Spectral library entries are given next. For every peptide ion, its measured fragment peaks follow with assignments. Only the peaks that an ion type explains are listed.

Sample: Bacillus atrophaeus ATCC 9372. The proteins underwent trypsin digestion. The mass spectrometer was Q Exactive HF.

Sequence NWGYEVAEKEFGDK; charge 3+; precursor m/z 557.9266
273.134,100 (a2)
923.450,94 (y8)
129.102,86 (y1-H2O)
193.097,77 (internal-GY-CO)
686.321,67 (y12++)
221.091,62 (internal-GY)
159.091,57 (imm W)
511.759,48 (y9++)
466.229,43 (y4)
852.408,41 (y7)
136.075,41 (imm Y)
1022.517,38 (y9)
147.113,37 (y1)
723.361,34 (y6)
120.081,33 (imm F)
350.135,32 (internal-GYE)
595.272,31 (y5)
576.283,23 (y10++)
657.814,22 (y11++)
567.281,20 (y10-H2O++)
293.112,20 (internal-YE)
1151.542,19 (y10)
265.118,18 (internal-YE-CO)
130.086,18 (y1-NH3)
319.160,17 (y3)
284.103,17 (b2-NH3)
301.129,16 (b2)
754.828,15 (b13-NH3++)
462.224,13 (y8++)
171.112,12 (internal-VA)
143.118,10 (internal-VA-CO)
449.197,9 (y4-NH3)
283.118,8 (b2-H2O)
Estimated confidence: very high, 99%

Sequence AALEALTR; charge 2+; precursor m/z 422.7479
86.097,100 (imm L/I)
460.287,52 (y4)
589.329,41 (y5)
115.087,33 (a2)
143.081,25 (b2)
215.139,16 (internal-LT)
157.133,15 (internal-AL-CO)
243.134,14 (internal-LE)
389.250,12 (y3)
175.119,11 (y1)
702.412,10 (y6)
276.166,6 (y2)
256.165,6 (b3)
185.129,6 (internal-AL)
571.321,5 (y5-H2O)
259.138,4 (y2-NH3)
314.168,3 (internal-ALE)
102.055,3 (imm E)
201.087,2 (internal-EA)
385.210,1 (b4)
74.060,1 (imm T)
372.223,1 (y3-NH3)
Estimated confidence: very high, 99%

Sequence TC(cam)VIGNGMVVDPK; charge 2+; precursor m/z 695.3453
244.165,100 (y2)
262.085,83 (b2)
361.153,54 (b3)
916.455,49 (y9)
1029.536,29 (y10)
129.102,26 (y1-H2O)
226.155,17 (y2-H2O)
234.090,14 (a2)
1128.598,13 (y11)
147.112,12 (y1)
359.191,11 (y3)
458.259,10 (y4)
745.393,8 (y7)
312.155,8 (internal-VDP)
859.432,8 (y8)
260.106,7 (internal-C(cam)V)
130.086,6 (y1-NH3)
557.329,5 (y5)
232.111,5 (internal-C(cam)V-CO)
171.112,3 (internal-IG)
Estimated confidence: very high, 99%

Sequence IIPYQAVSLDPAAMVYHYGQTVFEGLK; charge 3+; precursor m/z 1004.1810
955.975,100 (y17++)
389.181,82 (internal-PYQ)
460.217,65 (internal-PYQA)
1113.559,51 (y20++)
1163.581,41 (y21++ M+1)
1198.599,38 (y22++)
1278.641,37 (y11)
1441.701,35 (y12)
1013.488,35 (y18++)
1141.577,26 (y10)
978.509,26 (y9)
559.286,26 (internal-PYQAV)
1163.080,24 (y21++)
317.217,24 (y3)
1070.525,19 (y19++ M+1)
1541.767,19 (y13 M+1)
1910.910,17 (y17)
1540.772,17 (y13)
1671.815,15 (y14)
227.175,13 (b2)
593.320,13 (y5)
240.135,10 (internal-PAA)
1070.027,10 (y19++)
363.163,10 (internal-YQA)
1253.630,9 (y23-H2O++)
299.169,9 (internal-QAV)
639.831,8 (y11++)
371.172,7 (internal-PAAM)
770.880,7 (y13++)
334.141,6 (internal-FEG)
Estimated confidence: very high, 99%

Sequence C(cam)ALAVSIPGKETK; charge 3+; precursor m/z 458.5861
659.372,100 (y6)
330.189,36 (y6++)
129.102,32 (y1-H2O)
204.080,23 (a2)
345.159,23 (b3)
412.218,17 (internal-PGKE)
416.196,15 (b4)
232.074,14 (b2)
562.315,13 (y5)
258.144,12 (internal-KE)
147.112,12 (y1)
859.482,11 (y8)
283.176,11 (internal-PGK)
185.128,10 (internal-AL)
584.286,8 (b6-H2O)
130.086,8 (y1-NH3)
133.042,8 (a1)
321.182,8 (y6-H2O++)
143.118,8 (internal-AV-CO)
248.159,7 (y2)
513.266,7 (internal-PGKET)
641.359,7 (y6-H2O)
157.133,6 (internal-AL-CO)
602.296,5 (b6)
102.055,5 (imm E)
240.133,5 (internal-KE-H2O)
359.190,5 (y3-H2O)
171.112,5 (internal-AV)
256.163,4 (internal-ALA)
505.301,4 (y4)
Estimated confidence: very high, 99%